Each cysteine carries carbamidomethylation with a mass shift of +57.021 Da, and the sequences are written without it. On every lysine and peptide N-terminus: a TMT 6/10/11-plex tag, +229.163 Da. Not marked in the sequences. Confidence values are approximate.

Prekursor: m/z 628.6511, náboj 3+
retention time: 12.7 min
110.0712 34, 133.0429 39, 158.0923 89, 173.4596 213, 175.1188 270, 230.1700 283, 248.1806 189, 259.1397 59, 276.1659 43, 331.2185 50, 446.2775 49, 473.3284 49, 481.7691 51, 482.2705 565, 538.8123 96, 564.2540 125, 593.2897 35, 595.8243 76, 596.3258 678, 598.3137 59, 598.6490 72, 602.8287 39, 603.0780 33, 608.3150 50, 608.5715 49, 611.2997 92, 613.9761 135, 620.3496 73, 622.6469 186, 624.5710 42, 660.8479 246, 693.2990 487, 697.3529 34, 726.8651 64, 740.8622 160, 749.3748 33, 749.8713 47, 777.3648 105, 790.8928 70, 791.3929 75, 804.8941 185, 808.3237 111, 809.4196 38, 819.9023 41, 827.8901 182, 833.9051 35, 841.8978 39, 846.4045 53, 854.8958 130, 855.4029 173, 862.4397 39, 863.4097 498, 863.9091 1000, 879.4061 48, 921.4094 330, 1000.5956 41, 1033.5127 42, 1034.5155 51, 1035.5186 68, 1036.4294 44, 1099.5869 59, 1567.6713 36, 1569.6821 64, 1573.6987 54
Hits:
#1 TCKDIDECQTR (confidence 99%)
PTMs: only the fixed ones | Elemental formula: C70[13C]8H132N20[15N]2O27S2 | Theoretical neutral mass: 1882.9283 Da | Source protein: Signal peptide, CUB and EGF-like domain-containing protein 2 (SCUBE2, Q9NQ36) | Position in protein: 320-330
Assigned peaks:
- y(1), 175.1188
- y(2), 276.1659
- y(4), 564.2540
- y(5), 693.2990
- y(6), 808.3237
- y(7), 921.4094
- y(8), 1036.4294
- y(9)++, 697.3529
- y(10)++, 777.3648
- b(1), 331.2185
- b(4)++, 482.2705
- b(5)++, 538.8123
- b(6)++, 596.3258
- b(7)++, 660.8479
- b(8)++, 740.8622
- b(9)++, 804.8941
- y(1)-NH3, 158.0923
- y(2)-NH3, 259.1397
- b(10)-H2O++, 846.4045
- precursor-H2O+++, 622.6469
- immonium C(cam), 133.0429
- whole tag, 230.1700

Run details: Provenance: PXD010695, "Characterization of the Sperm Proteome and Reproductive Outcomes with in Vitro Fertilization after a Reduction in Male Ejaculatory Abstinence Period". In terms of species, the sample is from Homo sapiens. Conditions of this sample: material: sperm from semen; clinical group: normal. The peptides come from proteins digested with trypsin. Setup: Orbitrap Fusion, HCD.